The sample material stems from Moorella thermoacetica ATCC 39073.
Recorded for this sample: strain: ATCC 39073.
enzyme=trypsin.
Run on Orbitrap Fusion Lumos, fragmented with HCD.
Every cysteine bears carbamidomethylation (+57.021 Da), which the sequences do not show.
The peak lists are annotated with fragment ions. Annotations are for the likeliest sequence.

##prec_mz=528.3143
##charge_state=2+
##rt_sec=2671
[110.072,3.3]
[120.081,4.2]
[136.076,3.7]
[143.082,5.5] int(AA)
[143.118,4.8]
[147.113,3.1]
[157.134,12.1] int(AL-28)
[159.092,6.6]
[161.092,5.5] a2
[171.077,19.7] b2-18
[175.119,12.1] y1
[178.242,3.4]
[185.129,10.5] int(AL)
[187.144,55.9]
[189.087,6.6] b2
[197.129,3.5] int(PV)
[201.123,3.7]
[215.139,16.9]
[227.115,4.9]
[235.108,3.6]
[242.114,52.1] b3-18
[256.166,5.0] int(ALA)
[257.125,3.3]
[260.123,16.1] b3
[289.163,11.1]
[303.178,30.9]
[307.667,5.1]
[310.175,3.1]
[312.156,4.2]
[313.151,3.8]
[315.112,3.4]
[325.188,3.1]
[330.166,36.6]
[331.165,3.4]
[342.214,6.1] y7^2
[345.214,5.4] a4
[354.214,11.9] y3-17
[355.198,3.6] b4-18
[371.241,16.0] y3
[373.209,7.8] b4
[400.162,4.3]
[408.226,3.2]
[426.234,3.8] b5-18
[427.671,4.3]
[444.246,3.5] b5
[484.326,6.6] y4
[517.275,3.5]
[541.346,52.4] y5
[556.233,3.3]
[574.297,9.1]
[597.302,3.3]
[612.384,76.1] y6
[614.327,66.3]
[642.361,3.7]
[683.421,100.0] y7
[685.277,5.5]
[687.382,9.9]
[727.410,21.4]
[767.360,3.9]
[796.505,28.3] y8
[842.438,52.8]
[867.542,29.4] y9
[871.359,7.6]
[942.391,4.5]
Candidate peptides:
#1 STALAAGLPVR - 0.99
PTMs: none
Elemental formula: C46H82N14O14
Calculated mass: 1054.6135 Da
Mass error: +0.5 ppm
Measured neutral mass: 1054.614 Da
Stretches of unproven order: S1-T2, P9-V10
Likely interfering peptide: TLDLPVDQR/2 at m/z 528.79, with b2 215.139, y2 303.178, b3 330.166, y4 517.275, y5 614.327, y6 727.410, y7 842.438